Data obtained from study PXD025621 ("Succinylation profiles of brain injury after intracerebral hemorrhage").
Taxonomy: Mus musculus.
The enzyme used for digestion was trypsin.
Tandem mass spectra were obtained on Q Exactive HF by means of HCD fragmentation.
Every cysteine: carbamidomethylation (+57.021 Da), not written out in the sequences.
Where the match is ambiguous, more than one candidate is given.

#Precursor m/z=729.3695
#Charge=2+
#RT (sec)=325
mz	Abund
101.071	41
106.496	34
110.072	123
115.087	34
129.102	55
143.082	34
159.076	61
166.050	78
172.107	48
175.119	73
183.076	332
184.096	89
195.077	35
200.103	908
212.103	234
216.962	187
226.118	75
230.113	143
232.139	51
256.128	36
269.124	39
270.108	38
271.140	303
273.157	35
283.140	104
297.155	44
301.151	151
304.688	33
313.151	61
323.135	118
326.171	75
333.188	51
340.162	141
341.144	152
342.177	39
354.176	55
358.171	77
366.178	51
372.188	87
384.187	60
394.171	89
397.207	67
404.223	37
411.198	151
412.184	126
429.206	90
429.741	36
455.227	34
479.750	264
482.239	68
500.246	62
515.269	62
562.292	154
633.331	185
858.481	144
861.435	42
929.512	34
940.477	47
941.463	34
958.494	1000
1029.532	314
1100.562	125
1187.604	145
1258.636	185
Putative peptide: AQASAAPK(succ)AGTATGR [0.90]
Chemical formula: C59H100N20O23 | Theoretical neutral mass: 1456.7270 Da | Mass error: -1.8 ppm | Share of listed intensity explained: 77% | From protein: ATP synthase F(1) complex catalytic subunit beta, mitochondrial (Atp5f1b, P56480) | Taxon: Mus musculus | Measured neutral mass: 1456.724 Da
Marked peaks:
- y9, 958.49
- b2, 200.10
- b2-NH3, 183.08
- y10, 1029.53
- b3, 271.14
- y9++, 479.75
- int ASA-H2O, 212.10
- y7, 633.33
- y13, 1258.64
- y6, 562.29
- b4-NH3, 341.14
- int ASAA, 301.15
- b5-H2O, 411.20
- y12, 1187.60
- int ASA, 230.11
- b4-H2O, 340.16
- b5-NH3, 412.18
- y11, 1100.56
- b5, 429.21
- b4, 358.17
- int PK(succ), 326.17
- y1, 175.12
- b6-H2O, 482.24
- int APK(succ), 397.21
- y10++, 515.27
- b6, 500.25
- int AS, 159.08
- y3, 333.19
- y2, 232.14
- a2, 172.11
- y9-H2O, 940.48
- y8, 861.44
- Q immonium, 101.07
- y4, 404.22
- int AA-CO, 115.09
- y9-NH3, 941.46
- int AA, 143.08